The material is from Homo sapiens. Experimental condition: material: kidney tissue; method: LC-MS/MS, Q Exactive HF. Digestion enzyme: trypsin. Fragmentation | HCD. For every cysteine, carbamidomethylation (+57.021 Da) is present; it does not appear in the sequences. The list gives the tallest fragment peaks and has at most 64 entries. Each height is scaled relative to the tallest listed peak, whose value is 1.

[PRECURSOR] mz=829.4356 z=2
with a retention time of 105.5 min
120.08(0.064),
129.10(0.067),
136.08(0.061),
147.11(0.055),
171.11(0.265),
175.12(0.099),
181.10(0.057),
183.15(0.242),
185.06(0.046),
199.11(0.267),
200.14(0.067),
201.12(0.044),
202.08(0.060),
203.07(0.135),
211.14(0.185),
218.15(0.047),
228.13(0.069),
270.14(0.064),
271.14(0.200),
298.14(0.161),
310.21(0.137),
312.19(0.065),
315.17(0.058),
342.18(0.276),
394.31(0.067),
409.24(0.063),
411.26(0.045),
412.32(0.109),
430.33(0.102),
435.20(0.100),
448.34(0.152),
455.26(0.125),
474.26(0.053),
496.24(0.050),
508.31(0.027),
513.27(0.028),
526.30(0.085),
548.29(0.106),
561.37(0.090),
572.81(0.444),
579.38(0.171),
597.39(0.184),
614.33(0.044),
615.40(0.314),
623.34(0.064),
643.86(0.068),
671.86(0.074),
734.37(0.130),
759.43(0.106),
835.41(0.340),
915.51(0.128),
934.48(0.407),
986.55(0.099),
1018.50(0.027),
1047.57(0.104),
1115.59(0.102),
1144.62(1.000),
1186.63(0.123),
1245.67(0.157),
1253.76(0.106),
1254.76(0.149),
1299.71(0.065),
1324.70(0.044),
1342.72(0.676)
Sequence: N(deam)SLPTPIVTWLMER - very strong, 99%
Modifications: deamidation on N1
Chemical formula: C75H120N18O22S
Monoisotopic mass: 1656.8545 Da
Precursor mass error: +1.3 ppm
Intensity explained: 61%
Backbone bonds with an ion: 11 of 13
Organism: Homo sapiens
Measured neutral mass: 1656.857 Da
Order not fixed by the main ion series: N1-S2, M12-E13
Fragment ions: y(9) (1144.62); y(11) (1342.72); y(9)(2+) (572.81); y(7) (934.48); y(6) (835.41); int PT (199.11); int PT-CO (171.11); int LP-CO (183.15); int LP (211.14); b(3)-H2O (298.14); y(10) (1245.67); int PIV (310.21); b(2) (203.07); y(5) (734.37); y(4) (548.29); y(8) (1047.57); y(3) (435.20); y(1) (175.12); y(11)(2+) (671.86); int LPT (312.19); y(10)(2+) (623.34); int LPTP (409.24); int PT-H2O (181.10); b(5)-H2O (496.24); b(2)-H2O (185.06); int TPIV (411.26); y(11)-H2O (1324.70); y(10)-H2O(2+) (614.33); int SL (201.12); int PTPIV (508.31)